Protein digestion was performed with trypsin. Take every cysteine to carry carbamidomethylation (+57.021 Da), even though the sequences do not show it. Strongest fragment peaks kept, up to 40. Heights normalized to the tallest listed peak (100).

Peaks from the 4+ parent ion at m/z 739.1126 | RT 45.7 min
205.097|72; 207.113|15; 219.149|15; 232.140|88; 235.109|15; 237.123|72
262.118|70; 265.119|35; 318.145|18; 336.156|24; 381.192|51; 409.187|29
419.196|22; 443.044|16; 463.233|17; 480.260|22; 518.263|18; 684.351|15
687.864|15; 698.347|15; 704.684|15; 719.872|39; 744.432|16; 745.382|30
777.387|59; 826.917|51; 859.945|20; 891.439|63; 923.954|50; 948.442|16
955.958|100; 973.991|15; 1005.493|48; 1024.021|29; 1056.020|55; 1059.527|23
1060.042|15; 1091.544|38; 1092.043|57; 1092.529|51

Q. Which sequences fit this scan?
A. GFGFVTYATVEEVDAAM(+15.99)NARPHKVDGR
Conf.: very strong, 99%
Next best: none in contention

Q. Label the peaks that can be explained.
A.
mz,ion
232.140,y2
684.351,y12^2+
719.872,y13^2+
777.387,y14^2+
826.917,y15^2+
891.439,y16^2+
955.958,y17^2+
1005.493,y18^2+
1056.020,y19^2+
1091.544,y20^2+
205.097,b2
262.118,b3
409.187,b4
745.382,y14-64^2+
1024.021,y19-64^2+
381.192,a4
207.113,internal YA-28
235.109,internal YA
237.123,internal TY-28
265.119,internal TY
318.145,internal TYA-18
336.156,internal TYA
480.260,internal HKVD
1092.043,y20^2+ isotope

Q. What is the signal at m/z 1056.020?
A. The peak at m/z 1056.020 is the ion y19^2+, which here means the last 19 residues (TVEEVDAAMNARPHKVDGR), charge 2+.

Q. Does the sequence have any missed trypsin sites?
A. 1; cleavage was missed after K23.

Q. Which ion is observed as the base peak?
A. m/z 955.958 is y17^2+: the last 17 residues (EEVDAAMNARPHKVDGR), charge 2+.

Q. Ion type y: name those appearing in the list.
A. y2, y12, y13, y14, y15, y16, y17, y18, y19 and y20.